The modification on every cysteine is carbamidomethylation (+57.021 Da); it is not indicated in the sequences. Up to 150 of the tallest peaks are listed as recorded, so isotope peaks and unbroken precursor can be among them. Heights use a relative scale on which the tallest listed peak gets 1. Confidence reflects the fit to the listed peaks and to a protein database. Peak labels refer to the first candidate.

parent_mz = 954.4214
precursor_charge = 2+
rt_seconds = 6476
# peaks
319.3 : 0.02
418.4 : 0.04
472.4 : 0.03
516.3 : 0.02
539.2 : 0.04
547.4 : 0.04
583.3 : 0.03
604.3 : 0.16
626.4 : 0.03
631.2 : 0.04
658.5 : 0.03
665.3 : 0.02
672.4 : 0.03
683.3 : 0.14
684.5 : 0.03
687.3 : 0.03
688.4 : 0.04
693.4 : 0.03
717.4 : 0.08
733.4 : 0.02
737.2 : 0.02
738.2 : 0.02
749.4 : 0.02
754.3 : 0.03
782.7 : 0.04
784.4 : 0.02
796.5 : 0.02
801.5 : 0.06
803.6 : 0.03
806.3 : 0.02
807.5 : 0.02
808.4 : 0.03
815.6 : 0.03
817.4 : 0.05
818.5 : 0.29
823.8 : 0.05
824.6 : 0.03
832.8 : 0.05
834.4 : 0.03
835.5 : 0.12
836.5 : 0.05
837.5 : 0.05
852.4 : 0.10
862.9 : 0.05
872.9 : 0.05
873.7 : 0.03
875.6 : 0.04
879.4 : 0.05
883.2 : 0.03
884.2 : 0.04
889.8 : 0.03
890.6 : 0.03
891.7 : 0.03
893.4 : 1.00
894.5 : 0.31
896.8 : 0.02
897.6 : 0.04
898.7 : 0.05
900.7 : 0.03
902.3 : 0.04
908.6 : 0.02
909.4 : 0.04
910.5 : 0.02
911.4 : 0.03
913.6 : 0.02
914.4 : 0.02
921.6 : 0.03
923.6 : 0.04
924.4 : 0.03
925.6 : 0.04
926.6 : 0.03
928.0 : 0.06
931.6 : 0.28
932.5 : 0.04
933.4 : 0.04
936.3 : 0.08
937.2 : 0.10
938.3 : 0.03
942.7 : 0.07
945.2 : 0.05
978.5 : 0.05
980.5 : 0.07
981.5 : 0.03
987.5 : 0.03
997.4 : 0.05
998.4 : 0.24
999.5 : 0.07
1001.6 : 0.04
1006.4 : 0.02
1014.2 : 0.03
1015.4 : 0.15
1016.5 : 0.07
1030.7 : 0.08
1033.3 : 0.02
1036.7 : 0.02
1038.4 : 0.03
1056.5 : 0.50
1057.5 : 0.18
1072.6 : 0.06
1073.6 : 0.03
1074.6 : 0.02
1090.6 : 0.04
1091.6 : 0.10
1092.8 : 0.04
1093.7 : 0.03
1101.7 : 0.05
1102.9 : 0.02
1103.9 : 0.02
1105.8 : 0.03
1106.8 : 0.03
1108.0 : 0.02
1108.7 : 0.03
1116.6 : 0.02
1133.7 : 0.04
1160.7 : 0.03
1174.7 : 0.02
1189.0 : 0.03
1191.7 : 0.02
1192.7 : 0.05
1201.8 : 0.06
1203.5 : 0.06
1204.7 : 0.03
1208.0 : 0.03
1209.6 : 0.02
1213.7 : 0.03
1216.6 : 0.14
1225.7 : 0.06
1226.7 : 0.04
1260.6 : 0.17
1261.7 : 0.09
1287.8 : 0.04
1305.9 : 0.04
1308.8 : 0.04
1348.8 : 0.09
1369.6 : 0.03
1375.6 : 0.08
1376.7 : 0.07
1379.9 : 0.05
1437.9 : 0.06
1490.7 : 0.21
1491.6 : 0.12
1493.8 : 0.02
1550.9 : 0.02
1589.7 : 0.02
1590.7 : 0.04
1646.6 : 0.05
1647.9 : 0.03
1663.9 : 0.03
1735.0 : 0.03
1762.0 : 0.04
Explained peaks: 319.3 is b3, 516.3 is b5-NH3, 539.2 is y4, 626.4 is y5, 631.2 is b6-NH3, 665.3 is y6-H2O, 683.3 is y6, 684.5 is y6 iso1, 687.3 is b7-H2O, 796.5 is y7, 834.4 is b8-H2O, 835.5 is b8-NH3, 836.5 is b8-NH3 iso1, 852.4 is b8, 893.4 is y8, 894.5 is y8 iso1, 998.4 is b9-NH3, 999.5 is b9-NH3 iso1, 1015.4 is b9, 1016.5 is b9 iso1, 1038.4 is y9-H2O, 1056.5 is y9, 1057.5 is y9 iso1, 1225.7 is b11, 1226.7 is b11 iso1, 1260.6 is y11, 1261.7 is y11 iso1, 1369.6 is b13, 1375.6 is y12, 1376.7 is y12 iso1, 1490.7 is y13, 1491.6 is y13 iso1, 1589.7 is y14, 1646.6 is y15
Peptide matches:
1. NFGVDN[Deamidated]GFYPLGSCTMK	very likely
Calculated monoisotopic mass: 1906.8230 Da
Precursor mass error: +2.8 ppm
Bond coverage: 11 of 16
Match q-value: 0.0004
Protein's organism: Staphylococcus aureus
Measured neutral mass: 1906.828 Da
Order taken from the database: N1-F2, G7-F8, C14-K17

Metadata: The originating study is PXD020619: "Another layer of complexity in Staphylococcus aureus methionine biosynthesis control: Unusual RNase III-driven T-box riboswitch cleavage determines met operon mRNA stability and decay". The origin of the sample is Staphylococcus aureus subsp. aureus str. Newman. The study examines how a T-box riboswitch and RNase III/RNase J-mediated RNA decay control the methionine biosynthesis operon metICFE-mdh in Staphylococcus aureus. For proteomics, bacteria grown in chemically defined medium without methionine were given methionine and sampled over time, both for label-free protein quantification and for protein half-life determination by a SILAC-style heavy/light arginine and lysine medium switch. Conditions of this sample: strain: Newman; material: cells; medium: chemically defined medium without methionine; treatment: methionine addition after methionine deprivation; dose: 10 mM methionine; time: 60 min after methionine addition; method: Orbitrap Elite, label-free. The proteins were cleaved with trypsin. The spectra were recorded with CID fragmentation. Fragment tolerance: 0.5 m/z.